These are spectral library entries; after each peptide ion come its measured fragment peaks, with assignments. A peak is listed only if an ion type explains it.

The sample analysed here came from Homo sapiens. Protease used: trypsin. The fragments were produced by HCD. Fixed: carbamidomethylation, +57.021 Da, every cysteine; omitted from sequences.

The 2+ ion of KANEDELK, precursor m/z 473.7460
129.103 | 81 [y1-H2O]
130.086 | 35 [y1-NH3]
147.113 | 56 [y1]
244.092 | 21 [int NE]
260.198 | 37 [y2]
359.122 | 14 [int NED]
389.241 | 16 [y3]
465.235 | 26 [precursor-NH3^2]
558.258 | 29 [b5]
669.290 | 15 [b6-H2O]
670.271 | 15 [b6-NH3]
687.294 | 34 [b6]
747.358 | 65 [y6]
818.393 | 100 [y7]
ID confidence: 99%

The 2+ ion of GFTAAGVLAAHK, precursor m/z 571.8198
120.081 | 32 [imm(F)]
129.102 | 14 [y1-H2O]
173.093 | 15 [int TA]
177.103 | 41 [a2]
205.098 | 29 [b2]
284.173 | 37 [y2]
288.135 | 44 [b3-H2O]
306.147 | 23 [b3]
359.172 | 14 [b4-H2O]
383.735 | 15 [y8^2]
426.248 | 16 [y4]
539.335 | 32 [y5]
695.423 | 100 [y7]
766.459 | 96 [y8]
837.494 | 48 [y9]
938.537 | 43 [y10]
ID confidence: 99%

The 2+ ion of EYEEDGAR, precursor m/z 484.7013
102.055 | 31 [a1]
136.076 | 33 [imm(Y)]
175.120 | 38 [y1]
246.157 | 12 [y2]
265.120 | 48 [a2]
275.101 | 15 [b2-H2O]
303.179 | 100 [y3]
418.206 | 63 [y4]
529.238 | 27 [y5-H2O]
547.250 | 66 [y5]
658.282 | 43 [y6-H2O]
676.293 | 96 [y6]
839.350 | 11 [y7]
ID confidence: 99%

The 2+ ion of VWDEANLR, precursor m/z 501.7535
102.055 | 4 [imm(E)]
159.092 | 9 [imm(W)]
175.119 | 7 [y1]
258.160 | 16 [a2]
286.155 | 5 [b2]
288.205 | 3 [y2]
443.708 | 6 [y7-NH3^2]
473.284 | 15 [y4]
602.328 | 29 [y5]
699.345 | 4 [y6-H2O]
717.355 | 100 [y6]
903.436 | 27 [y7]
ID confidence: 99%